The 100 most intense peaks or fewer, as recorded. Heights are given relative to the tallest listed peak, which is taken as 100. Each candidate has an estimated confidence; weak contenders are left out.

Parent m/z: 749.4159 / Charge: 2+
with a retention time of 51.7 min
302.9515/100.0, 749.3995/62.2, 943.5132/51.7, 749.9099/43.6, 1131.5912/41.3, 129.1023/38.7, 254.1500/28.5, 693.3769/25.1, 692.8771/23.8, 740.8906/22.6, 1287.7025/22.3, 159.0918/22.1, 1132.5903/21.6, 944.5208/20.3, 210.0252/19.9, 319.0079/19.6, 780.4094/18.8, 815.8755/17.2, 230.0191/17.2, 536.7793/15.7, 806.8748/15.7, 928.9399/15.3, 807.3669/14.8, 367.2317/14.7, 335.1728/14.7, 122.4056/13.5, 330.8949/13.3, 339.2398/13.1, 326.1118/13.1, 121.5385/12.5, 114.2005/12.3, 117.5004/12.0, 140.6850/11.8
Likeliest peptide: IPGVSTPQTLAGTQK (90%)
Precursor error: -1.7 ppm; Matched intensity: 37%; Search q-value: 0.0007; Protein's organism: Homo sapiens; Observed mass: 1496.817 Da; Stretches of unproven order: P2-V4, S5-T6, P7-K15
Peak assignments: 129.1023 = y1-H2O | 254.1500 = internal PGV | 339.2398 = a4 | 367.2317 = b4 | 692.8771 = y14^2 | 693.3769 = y14^2 M+1 | 740.8906 = parent-NH3^2 | 943.5132 = y9 | 944.5208 = y9 M+1 | 1131.5912 = y11 | 1132.5903 = y11 M+1

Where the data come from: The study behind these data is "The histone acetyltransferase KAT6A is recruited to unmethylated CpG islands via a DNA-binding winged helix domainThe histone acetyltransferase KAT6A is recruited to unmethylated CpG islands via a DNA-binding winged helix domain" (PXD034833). The sample derives from Homo sapiens. Digested with trypsin. Spectra from Q Exactive HF, fragmentation method HCD.